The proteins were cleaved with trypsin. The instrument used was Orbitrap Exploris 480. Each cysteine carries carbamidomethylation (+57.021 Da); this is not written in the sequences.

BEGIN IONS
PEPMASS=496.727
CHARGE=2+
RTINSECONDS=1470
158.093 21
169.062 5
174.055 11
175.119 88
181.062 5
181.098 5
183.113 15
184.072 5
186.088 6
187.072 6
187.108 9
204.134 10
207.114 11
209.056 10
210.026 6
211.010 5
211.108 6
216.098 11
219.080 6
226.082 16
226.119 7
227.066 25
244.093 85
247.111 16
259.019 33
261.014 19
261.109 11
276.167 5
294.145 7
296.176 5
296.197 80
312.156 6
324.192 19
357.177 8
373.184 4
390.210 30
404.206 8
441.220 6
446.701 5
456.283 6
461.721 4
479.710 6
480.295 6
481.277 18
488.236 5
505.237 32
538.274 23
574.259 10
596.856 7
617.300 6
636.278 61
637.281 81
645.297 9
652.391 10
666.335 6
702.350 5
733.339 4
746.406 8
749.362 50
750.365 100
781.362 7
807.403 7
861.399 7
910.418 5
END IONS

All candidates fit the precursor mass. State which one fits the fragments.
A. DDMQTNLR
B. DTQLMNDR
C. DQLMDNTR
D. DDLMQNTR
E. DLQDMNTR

Chosen: C (DQLMDNTR).

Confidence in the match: 0.99
Matched peaks: 158.093 = y1-17; 175.119 = y1; 216.098 = a2; 226.082 = b2-18; 227.066 = b2-17; 244.093 = b2; 276.167 = y2; 357.177 = b3; 373.184 = y3-17; 390.210 = y3; 505.237 = y4; 636.278 = y5; 749.362 = y6